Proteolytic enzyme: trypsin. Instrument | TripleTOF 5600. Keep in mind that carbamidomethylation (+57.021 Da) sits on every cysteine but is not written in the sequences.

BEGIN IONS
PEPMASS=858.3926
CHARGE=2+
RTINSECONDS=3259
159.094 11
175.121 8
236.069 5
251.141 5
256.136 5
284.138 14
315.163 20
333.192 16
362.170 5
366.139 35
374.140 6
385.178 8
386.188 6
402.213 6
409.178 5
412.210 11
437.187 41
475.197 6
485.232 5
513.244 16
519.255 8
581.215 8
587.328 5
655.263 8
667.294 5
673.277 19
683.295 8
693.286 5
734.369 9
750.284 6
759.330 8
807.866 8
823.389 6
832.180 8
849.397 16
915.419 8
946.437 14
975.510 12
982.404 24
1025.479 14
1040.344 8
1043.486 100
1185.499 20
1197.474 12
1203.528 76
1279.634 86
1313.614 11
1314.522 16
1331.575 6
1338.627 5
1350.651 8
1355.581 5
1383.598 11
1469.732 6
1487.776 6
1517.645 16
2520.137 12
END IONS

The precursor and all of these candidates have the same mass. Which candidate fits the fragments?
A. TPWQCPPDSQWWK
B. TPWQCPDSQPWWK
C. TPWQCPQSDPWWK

Choice A, TPWQCPPDSQWWK. A count of matched b and y ions gives 14 for A, 11 for B and 11 for C.

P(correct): 90%
Labelled peaks: 333.192 (y2), 734.369 (y5), 849.397 (y6), 946.437 (y7), 1043.486 (y8), 1203.528 (y9), 1331.575 (y10), 1517.645 (y11), 759.330 (y11++), 807.866 (y12++), 513.244 (b4), 673.277 (b5), 982.404 (b8), 1383.598 (b11), 1025.479 (y8-H2O), 1185.499 (y9-H2O), 655.263 (b5-H2O), 1355.581 (a11), 284.138 (int(PW)), 159.094 (imm(W))